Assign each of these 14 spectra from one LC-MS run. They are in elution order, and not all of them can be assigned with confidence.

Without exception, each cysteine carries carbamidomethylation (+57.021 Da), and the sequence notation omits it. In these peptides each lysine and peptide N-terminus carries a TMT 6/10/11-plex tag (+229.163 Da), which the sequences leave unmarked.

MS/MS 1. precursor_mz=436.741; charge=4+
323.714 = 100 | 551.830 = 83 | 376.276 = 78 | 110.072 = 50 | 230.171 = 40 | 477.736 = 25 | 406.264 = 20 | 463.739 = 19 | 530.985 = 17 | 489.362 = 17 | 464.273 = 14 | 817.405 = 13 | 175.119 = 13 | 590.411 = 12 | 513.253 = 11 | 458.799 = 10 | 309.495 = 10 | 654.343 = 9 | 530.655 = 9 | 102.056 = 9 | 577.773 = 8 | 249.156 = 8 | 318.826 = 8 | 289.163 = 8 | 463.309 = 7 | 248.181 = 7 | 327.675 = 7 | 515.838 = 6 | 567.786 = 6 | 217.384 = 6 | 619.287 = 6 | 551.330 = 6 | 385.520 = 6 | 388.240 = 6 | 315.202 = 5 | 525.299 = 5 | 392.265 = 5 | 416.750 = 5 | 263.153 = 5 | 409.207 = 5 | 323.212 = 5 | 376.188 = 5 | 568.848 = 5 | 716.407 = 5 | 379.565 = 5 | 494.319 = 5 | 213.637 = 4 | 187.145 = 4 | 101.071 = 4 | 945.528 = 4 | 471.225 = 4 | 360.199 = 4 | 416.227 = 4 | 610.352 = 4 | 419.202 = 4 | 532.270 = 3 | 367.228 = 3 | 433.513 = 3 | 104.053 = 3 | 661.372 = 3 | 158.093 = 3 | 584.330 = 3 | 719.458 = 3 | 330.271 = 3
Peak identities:
376.276 → y1 +K
489.362 → y2 +I
590.411 → y3 +T
719.458 → y4 +E
464.273 → y6^2 +HA
388.240 → b2 +GT
525.299 → b3 +H
263.153 → b3^2
654.343 → b4 +E
327.675 → b4^2
817.405 → b5 +Y
409.207 → b5^2
477.736 → b6^2 +H
318.826 → b6^3
513.253 → b7^2 +A
577.773 → b8^2 +E
385.520 → b8^3
419.202 → b9^3 +T
102.056 → Imm-E
110.072 → Imm-H
230.171 → tag ion
Suggested sequence: GTHEYHAETIK (prob. 99%)

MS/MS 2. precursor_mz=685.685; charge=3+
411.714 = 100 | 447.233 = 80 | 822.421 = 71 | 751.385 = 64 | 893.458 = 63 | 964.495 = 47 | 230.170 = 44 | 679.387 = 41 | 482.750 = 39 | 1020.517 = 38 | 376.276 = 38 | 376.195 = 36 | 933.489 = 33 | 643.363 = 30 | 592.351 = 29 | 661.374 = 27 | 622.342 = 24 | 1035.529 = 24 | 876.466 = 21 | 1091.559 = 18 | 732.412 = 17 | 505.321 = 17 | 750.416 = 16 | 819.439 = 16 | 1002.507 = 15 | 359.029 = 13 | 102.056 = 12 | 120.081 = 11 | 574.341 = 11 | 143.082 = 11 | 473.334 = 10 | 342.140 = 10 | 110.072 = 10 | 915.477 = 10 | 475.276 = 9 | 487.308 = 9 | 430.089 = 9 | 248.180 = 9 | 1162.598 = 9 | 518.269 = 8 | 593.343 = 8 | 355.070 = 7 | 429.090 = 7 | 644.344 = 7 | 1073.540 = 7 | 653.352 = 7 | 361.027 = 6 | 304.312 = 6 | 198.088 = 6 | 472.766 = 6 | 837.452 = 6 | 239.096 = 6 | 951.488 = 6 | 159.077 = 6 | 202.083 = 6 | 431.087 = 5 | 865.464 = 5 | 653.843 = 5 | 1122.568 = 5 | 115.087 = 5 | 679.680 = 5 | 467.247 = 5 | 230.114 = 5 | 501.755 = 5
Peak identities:
376.276 → y1 +K
505.321 → y2 +E
592.351 → y3 +S
661.374 → y4 +S[-18.0106]
732.412 → y5 +A
819.439 → y6 +S
876.466 → y7 +G
933.489 → y8 +G
467.247 → y8^2
1020.517 → y9 +S
1091.559 → y10 +A
1162.598 → y11 +A
475.276 → b3 +GTS
622.342 → b4 +F
751.385 → b5 +E
822.421 → b6 +A
893.458 → b7 +A
964.495 → b8 +A
1035.529 → b9 +A
1122.568 → b10 +S
487.308 → y2-H2O
574.341 → y3-H2O
643.363 → y4-H2O
644.344 → y4-NH3
915.477 → y8-H2O
1002.507 → y9-H2O
501.755 → y9-H2O^2
1073.540 → y10-H2O
865.464 → a7
679.680 → precursor-H2O^3
115.087 → AA-CO internal
143.082 → AA internal
159.077 → AS internal
202.083 → SGG internal
230.114 → AAS internal
102.056 → Imm-E
120.081 → Imm-F
230.170 → tag ion
Suggested sequence: GTSFEAAAASGGSAS[-18.0106]SEK (prob. 45%); or GTSFEAAAASGGS[-18.0106]ASSEK (prob. 40%)

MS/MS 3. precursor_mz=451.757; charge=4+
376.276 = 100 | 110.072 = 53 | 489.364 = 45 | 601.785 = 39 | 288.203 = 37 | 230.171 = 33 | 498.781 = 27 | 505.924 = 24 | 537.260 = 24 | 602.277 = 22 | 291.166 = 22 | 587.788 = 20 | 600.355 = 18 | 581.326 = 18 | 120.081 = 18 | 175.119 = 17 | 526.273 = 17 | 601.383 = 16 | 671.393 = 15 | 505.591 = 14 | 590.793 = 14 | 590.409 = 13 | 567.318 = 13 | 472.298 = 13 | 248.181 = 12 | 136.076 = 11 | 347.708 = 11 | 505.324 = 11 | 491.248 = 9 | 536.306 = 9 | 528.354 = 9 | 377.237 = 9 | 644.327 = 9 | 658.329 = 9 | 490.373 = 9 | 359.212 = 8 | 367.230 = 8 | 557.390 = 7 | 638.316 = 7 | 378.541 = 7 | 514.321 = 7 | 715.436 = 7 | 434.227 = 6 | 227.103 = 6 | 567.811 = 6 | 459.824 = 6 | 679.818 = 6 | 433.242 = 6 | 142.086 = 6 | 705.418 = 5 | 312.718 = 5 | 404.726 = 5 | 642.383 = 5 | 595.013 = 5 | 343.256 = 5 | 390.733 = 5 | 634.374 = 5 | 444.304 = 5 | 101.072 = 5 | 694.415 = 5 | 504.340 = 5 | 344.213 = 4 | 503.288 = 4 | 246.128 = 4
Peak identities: none made
Suggested sequence: unknown

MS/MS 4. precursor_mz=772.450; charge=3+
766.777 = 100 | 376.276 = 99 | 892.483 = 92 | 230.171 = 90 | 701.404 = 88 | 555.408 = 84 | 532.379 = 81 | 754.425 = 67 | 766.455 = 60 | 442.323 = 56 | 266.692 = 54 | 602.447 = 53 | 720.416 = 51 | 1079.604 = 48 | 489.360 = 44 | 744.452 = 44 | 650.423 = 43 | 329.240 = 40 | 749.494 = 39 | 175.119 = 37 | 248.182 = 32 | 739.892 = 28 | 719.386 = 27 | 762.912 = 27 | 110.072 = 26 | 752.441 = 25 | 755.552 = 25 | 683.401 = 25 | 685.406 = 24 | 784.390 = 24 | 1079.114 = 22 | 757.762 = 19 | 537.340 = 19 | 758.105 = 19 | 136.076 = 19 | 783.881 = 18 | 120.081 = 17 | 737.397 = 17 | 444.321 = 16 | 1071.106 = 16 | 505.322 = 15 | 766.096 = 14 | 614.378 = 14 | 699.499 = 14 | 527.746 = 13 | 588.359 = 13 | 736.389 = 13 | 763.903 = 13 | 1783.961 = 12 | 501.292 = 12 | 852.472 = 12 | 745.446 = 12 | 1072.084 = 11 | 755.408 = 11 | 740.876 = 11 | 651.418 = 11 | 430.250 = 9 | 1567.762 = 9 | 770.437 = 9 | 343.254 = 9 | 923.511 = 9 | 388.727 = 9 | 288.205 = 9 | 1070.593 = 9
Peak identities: none made
Suggested sequence: no confident match

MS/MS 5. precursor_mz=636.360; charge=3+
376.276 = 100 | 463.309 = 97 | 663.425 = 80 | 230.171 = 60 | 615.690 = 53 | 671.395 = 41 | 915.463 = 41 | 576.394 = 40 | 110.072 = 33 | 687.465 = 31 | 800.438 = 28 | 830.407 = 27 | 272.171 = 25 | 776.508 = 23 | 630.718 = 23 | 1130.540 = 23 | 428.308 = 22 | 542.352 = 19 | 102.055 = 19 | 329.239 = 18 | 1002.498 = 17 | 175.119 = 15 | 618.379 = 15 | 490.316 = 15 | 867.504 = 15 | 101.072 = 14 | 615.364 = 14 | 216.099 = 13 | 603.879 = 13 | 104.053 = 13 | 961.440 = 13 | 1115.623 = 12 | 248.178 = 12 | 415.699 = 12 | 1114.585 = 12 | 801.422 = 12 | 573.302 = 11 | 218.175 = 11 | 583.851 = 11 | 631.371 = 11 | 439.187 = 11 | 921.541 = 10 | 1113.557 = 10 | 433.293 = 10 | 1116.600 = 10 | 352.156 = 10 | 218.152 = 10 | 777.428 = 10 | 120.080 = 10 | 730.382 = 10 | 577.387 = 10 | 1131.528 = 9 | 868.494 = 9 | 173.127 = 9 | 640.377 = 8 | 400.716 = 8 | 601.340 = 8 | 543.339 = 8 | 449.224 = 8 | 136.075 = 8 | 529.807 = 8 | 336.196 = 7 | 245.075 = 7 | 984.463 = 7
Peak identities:
376.276 → y1 +K
463.309 → y2 +S
576.394 → y3 +L
663.425 → y4 +S
776.508 → y5 +L
329.239 → b1 +V
428.308 → b2 +V
542.352 → b3 +N
671.395 → b4 +E
800.438 → b5 +E
915.463 → b6 +D
1002.498 → b7 +S
216.099 → SQ internal
101.072 → Imm-Q
102.055 → Imm-E
230.171 → tag ion
Suggested sequence: VVNEEDSQLSLSK isolated at M+1 (prob. 99%)

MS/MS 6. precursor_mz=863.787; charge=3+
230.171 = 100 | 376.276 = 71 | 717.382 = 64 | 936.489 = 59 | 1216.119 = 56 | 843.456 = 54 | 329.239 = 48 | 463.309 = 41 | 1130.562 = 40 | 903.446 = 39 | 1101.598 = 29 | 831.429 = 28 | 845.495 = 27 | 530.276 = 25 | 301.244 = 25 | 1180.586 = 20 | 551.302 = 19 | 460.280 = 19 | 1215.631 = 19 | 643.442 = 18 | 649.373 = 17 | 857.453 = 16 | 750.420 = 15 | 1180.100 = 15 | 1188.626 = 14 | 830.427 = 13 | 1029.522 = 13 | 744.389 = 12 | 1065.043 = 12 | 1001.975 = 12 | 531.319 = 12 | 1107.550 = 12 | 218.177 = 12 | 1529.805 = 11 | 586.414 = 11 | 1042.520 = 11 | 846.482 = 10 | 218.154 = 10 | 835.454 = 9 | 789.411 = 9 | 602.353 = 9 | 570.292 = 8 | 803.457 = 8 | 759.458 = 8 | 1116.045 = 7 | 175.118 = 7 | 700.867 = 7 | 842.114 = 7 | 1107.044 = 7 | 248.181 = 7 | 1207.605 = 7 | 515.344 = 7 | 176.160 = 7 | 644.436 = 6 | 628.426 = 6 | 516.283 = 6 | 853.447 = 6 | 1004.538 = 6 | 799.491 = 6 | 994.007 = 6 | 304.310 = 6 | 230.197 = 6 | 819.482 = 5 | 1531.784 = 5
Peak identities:
376.276 → y1 +K
586.414 → y3 +PI
643.442 → y4 +G
1004.538 → y8
1101.598 → y9 +P
551.302 → y9^2
1188.626 → y10 +S
1529.805 → y13 +PML
843.456 → y14^2 +R
936.489 → y16^2 +AD
994.007 → y17^2 +D
1029.522 → y18^2 +A
1065.043 → y19^2 +A
1130.562 → y20^2 +M
329.239 → b1 +V
460.280 → b2 +M
531.319 → b3 +A
602.353 → b4 +A
717.382 → b5 +D
903.446 → b7 +AD
530.276 → b8^2 +R
700.867 → b11^2 +PML
744.389 → b12^2 +S
1001.975 → b18^2
1107.044 → b20^2 +PI
1042.520 → b8-NH3
570.292 → b9-NH3^2
301.244 → a1
857.453 → precursor-H2O^3
230.171 → tag ion
1107.550 → b20^2 isotope
Suggested sequence: VMAADADRPMLSPGGSCGPIK isolated at M+1 (prob. 99%)

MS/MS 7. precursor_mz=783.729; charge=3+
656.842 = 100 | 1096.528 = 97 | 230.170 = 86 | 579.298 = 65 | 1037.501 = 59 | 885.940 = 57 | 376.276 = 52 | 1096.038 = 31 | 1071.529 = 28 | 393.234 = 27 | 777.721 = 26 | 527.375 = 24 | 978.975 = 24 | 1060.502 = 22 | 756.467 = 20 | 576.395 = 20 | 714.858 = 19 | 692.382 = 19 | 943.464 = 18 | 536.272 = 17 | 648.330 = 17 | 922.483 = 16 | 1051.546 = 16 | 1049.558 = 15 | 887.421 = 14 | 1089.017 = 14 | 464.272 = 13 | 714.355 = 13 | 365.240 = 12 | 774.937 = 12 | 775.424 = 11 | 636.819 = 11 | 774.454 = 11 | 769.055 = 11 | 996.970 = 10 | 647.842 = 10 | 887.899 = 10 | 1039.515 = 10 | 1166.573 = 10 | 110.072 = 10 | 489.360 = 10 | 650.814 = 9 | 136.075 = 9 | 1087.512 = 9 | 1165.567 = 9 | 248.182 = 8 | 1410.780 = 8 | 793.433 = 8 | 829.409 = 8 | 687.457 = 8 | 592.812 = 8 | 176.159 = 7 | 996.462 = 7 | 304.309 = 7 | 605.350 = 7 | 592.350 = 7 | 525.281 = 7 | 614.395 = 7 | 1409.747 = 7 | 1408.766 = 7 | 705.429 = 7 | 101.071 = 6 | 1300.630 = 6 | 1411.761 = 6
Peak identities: none made
Suggested sequence: no confident match

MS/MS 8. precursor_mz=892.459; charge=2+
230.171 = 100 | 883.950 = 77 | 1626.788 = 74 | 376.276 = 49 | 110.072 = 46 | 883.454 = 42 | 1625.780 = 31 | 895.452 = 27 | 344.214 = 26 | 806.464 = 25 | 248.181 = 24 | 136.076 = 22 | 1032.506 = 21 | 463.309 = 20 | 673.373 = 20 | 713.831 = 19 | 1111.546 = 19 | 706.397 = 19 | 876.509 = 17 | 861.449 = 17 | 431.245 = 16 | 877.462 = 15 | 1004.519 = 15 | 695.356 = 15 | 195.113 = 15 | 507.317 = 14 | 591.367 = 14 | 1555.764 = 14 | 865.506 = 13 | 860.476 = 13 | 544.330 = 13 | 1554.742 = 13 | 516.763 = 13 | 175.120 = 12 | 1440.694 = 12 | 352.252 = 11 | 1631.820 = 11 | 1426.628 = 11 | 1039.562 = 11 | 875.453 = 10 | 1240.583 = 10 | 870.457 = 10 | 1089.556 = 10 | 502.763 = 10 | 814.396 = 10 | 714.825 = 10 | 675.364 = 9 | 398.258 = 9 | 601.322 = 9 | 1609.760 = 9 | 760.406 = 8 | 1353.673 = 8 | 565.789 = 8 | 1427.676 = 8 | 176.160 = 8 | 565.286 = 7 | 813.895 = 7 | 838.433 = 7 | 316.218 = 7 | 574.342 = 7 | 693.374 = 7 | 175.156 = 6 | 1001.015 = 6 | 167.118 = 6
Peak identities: none made
Suggested sequence: unassigned

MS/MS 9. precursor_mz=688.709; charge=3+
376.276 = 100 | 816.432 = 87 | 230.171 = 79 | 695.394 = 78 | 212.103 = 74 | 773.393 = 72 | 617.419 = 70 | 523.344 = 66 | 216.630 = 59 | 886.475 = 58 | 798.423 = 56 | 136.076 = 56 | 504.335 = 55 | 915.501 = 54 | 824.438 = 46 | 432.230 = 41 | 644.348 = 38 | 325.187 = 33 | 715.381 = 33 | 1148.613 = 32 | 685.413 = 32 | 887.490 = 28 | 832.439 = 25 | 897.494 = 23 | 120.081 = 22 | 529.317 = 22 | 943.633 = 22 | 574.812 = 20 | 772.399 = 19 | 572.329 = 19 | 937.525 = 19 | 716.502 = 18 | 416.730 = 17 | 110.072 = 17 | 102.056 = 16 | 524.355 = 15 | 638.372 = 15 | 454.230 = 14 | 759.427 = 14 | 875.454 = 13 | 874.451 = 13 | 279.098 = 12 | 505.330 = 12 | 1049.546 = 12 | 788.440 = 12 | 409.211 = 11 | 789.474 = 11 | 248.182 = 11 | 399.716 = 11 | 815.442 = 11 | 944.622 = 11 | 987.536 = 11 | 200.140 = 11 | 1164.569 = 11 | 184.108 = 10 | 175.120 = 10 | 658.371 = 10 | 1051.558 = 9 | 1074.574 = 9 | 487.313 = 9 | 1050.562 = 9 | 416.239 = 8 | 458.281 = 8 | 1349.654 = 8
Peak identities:
376.276 → y1 +K
523.344 → y2 +F
638.372 → y3 +D
695.394 → y4 +G
824.438 → y5 +E
937.525 → y6 +L
1051.558 → y7 +N
1148.613 → y8 +P
574.812 → y8^2
416.239 → b2 +GE
529.317 → b3 +L
644.348 → b4 +D
715.381 → b5 +A
816.432 → b6 +T
915.501 → b7 +V
815.442 → y13-H2O^2
798.423 → b6-H2O
897.494 → b7-H2O
788.440 → a6
184.108 → PN-CO internal
212.103 → PN internal
325.187 → PNL internal
454.230 → PNLE internal
102.056 → Imm-E
120.081 → Imm-F
230.171 → tag ion
Suggested sequence: GELDATVPNLEGDFK isolated at M+1 (prob. 99%)

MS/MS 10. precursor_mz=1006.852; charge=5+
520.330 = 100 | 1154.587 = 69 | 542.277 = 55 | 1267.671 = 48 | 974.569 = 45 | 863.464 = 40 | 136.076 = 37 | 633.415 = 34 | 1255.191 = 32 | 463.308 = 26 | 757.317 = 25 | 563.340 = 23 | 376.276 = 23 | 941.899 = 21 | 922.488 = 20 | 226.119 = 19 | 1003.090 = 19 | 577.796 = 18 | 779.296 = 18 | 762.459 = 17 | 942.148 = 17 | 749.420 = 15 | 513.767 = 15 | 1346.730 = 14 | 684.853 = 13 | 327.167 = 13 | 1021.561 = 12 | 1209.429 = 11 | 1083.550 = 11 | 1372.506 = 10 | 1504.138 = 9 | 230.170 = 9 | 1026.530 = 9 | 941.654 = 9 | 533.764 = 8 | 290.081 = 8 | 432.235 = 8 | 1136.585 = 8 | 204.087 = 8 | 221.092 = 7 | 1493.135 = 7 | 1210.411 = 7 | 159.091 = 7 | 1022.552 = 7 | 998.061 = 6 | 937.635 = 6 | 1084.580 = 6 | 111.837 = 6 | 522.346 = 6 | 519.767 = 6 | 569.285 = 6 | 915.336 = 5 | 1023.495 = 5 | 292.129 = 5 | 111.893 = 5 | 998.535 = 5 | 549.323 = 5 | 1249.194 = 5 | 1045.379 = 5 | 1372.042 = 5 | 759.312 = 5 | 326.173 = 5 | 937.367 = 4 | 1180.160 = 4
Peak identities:
376.276 → y1 +K
463.308 → y2 +S
520.330 → y3 +G
633.415 → y4 +I
762.459 → y5 +E
922.488 → y6 +C
1021.561 → y7 +V
1136.585 → y8 +D
1346.730 → y10 +PI
1504.138 → y25^2
1003.090 → y25^3
1180.160 → y29^3
1255.191 → y31^3 +PQ
563.340 → b3 +GYI
749.420 → b4 +W
863.464 → b5 +N
1026.530 → b6 +Y
1083.550 → b7 +G
1154.587 → b8 +A
1267.671 → b9 +I
998.535 → a6
221.092 → YG internal
226.119 → PQ internal
290.081 → CE internal
292.129 → YGA internal
326.173 → PID internal
327.167 → PQT internal
757.317 → PQTWED internal
136.076 → Imm-Y
159.091 → Imm-W
230.170 → tag ion
Suggested sequence: GYIWNYGAIPQTWEDPGHSDEHTGCCGDNDPIDVCEIGSK, carrying a sodium ion in place of a proton (+21.982 Da) at an undetermined site (prob. 40%)

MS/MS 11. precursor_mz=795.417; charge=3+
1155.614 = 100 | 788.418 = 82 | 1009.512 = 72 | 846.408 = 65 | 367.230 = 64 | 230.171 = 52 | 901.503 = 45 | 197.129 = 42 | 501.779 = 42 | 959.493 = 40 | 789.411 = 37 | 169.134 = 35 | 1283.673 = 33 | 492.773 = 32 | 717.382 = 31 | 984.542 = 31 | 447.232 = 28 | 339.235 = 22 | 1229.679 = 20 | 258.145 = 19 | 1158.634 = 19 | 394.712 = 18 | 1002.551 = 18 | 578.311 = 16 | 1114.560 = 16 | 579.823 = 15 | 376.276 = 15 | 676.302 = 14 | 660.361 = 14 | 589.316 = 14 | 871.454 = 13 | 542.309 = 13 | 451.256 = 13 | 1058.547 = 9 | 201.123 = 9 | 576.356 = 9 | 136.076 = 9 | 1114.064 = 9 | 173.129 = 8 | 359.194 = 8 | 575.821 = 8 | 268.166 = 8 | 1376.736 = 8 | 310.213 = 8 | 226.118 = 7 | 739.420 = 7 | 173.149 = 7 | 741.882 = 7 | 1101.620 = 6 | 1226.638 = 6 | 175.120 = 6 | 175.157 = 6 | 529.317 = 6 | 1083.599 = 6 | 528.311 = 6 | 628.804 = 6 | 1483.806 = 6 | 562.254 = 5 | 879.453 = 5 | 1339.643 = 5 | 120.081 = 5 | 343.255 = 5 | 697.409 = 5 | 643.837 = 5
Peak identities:
376.276 → y1 +K
576.356 → y3 +AE
739.420 → y4 +Y
1376.736 → y9
879.453 → y12^2 +FYA
1009.512 → y14^2 +PY
367.230 → b1 +H
628.804 → b8^2
741.882 → b10^2 +LL
339.235 → a1
789.411 → precursor-H2O^3
120.081 → Imm-F
136.076 → Imm-Y
230.171 → tag ion
Suggested sequence: HPYFYAPELLYYAEK + a sodium ion in place of a proton (+21.982 Da) (site open) (prob. 90%)

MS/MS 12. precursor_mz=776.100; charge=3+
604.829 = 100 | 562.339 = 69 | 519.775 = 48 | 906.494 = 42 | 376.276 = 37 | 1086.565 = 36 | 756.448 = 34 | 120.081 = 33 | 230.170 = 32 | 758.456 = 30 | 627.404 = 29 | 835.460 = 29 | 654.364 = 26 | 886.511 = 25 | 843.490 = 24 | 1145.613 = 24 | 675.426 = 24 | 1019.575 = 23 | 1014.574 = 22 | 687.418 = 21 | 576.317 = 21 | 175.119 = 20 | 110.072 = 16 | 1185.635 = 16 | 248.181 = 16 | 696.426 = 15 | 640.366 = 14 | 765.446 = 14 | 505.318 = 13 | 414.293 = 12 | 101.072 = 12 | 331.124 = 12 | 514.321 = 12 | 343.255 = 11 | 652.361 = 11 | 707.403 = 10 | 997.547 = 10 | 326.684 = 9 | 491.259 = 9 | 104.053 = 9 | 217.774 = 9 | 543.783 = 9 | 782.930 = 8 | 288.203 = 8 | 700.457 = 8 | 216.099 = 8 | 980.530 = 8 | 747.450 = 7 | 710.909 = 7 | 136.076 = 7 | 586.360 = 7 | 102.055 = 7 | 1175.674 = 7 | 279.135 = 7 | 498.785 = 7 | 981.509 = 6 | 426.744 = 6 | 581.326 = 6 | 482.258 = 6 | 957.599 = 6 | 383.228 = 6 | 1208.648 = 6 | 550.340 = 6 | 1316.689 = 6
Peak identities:
376.276 → y1 +K
505.318 → y2 +E
562.339 → y3 +G
675.426 → y4 +I
835.460 → y5 +C
906.494 → y6 +A
1019.575 → y7 +I
1175.674 → y9 +GV
581.326 → b3 +VN[+0.9840]H
652.361 → b4 +A
326.684 → b4^2
765.446 → b5 +L
383.228 → b5^2
426.744 → b6^2 +S
981.509 → b7 +E
491.259 → b7^2
519.775 → b8^2 +G
576.317 → b9^2 +L
1208.648 → b10 +G
604.829 → b10^2
654.364 → b11^2 +V
710.909 → b12^2 +I
482.258 → b7-H2O^2
102.055 → Imm-E
110.072 → Imm-H
230.170 → tag ion
Suggested sequence: VN[+0.9840]HALSEGLGVIACIGEK (prob. 95%)

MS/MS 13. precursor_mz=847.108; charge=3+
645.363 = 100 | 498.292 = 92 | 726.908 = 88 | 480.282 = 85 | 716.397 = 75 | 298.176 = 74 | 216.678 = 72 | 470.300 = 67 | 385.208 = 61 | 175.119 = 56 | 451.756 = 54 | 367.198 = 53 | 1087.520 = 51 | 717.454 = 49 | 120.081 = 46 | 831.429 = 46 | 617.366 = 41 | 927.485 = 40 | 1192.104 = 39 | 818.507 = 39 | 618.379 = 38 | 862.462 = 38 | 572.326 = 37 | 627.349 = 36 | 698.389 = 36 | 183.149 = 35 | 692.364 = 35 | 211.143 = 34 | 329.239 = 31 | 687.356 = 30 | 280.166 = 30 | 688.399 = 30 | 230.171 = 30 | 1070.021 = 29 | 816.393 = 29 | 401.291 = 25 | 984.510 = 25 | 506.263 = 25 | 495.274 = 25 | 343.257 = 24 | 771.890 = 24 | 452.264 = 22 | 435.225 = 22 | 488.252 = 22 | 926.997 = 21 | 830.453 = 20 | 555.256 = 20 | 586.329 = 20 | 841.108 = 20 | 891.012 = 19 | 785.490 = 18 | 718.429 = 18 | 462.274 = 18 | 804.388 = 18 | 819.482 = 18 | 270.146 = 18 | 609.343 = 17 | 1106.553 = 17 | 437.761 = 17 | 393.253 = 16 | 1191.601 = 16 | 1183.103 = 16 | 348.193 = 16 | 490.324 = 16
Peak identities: none made
Suggested sequence: no reliable match

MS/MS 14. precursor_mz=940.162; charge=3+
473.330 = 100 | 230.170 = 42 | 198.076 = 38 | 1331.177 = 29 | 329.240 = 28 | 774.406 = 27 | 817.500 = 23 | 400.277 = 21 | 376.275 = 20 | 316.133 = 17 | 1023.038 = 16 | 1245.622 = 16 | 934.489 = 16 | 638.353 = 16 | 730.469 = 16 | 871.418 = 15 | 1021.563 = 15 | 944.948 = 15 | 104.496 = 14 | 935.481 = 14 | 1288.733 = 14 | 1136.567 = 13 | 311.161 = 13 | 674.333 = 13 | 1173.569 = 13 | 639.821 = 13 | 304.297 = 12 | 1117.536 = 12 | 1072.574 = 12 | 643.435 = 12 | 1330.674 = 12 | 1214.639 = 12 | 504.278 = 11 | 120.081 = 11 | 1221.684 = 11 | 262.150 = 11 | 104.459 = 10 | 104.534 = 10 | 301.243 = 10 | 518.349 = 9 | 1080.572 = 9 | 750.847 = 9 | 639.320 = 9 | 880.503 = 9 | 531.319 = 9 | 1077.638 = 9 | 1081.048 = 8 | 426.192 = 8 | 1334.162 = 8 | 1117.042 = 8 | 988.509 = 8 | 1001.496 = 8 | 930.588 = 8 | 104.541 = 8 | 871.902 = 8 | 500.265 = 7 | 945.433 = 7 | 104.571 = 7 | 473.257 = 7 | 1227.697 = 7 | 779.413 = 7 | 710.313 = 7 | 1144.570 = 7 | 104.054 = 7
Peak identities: none made
Suggested sequence: none found

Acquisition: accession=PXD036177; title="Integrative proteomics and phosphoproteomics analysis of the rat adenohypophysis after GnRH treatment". organism=Rattus norvegicus. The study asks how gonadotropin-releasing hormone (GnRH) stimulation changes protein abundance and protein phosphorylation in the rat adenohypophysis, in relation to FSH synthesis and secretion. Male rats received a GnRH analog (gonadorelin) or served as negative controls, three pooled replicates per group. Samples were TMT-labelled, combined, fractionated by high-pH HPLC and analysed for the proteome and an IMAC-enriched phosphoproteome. Adenohypophysis lysed in 8 M urea, reduced, alkylated, trypsin digested, TMT labelled, high-pH reverse-phase fractionated, IMAC phosphopeptide enrichment; EASY-nLC 1200 nanoLC coupled to Q Exactive HF-X, DDA, MaxQuant. The proteins had been digested by trypsin. Fragmentation was done with HCD.